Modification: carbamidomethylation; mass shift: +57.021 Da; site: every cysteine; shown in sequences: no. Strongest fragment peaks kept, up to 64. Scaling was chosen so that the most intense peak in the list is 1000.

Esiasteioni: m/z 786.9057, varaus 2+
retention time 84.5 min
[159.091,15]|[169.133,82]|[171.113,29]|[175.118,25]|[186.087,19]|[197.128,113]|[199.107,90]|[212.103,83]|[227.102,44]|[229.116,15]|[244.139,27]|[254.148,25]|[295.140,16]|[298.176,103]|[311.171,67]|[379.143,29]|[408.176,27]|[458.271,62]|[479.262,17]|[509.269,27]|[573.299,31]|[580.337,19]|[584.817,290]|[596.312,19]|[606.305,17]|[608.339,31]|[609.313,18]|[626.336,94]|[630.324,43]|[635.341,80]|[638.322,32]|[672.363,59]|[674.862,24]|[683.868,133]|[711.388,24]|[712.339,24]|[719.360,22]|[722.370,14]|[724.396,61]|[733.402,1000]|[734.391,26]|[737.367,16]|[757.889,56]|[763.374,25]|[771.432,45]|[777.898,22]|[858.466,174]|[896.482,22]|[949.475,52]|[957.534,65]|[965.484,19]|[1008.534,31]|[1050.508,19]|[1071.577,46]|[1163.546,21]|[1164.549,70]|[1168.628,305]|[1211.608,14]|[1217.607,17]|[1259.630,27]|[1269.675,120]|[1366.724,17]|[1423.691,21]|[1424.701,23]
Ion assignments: no assignments
Candidate: no reliable match
Measured neutral mass: 1571.797 Da

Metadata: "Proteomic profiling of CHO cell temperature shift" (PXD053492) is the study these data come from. The sample was taken from Cricetulus griseus. Conditions of this sample: strain: CHO-K1 (monoclonal antibody producing); material: cells; medium: SFM-II; treatment: 37 °C (no shift). Protein digestion was performed with trypsin. The instrument in this experiment was Orbitrap Eclipse; ions were fragmented by HCD.